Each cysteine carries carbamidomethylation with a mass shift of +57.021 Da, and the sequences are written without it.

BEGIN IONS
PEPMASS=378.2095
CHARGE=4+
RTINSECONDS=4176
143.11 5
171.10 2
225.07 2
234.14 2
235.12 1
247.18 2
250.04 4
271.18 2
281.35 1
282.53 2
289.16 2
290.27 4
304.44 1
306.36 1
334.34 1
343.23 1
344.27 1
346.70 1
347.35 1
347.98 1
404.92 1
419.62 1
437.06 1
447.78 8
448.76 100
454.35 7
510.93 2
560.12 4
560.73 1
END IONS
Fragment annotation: no assignments
Peptide candidates: unidentified

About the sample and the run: The sample was prepared from Homo sapiens. The study identifies interaction partners of the retromer-associated sorting nexin SNX3 in human cells to understand how SNX3-retromer sorts the Wnt chaperone Wntless. GFP, GFP-SNX3 and GFP-SNX12 expressing RPE-1 cells were SILAC-labelled, immunoisolated with GFP traps, pooled and analysed together in one multiplexed LC-MS/MS dataset. Conditions of this sample: strain: RPE-1; material: cell lysate; extract: GFP nanotrap immunoprecipitation; silac channels: GFP (light), GFP-SNX3 (medium), GFP-SNX12 (heavy). The peptides come from proteins digested with trypsin. The instrument in this experiment was LTQ Orbitrap Velos; ions were fragmented by CID. Fragments were measured at unit resolution, so match them within 0.5 m/z.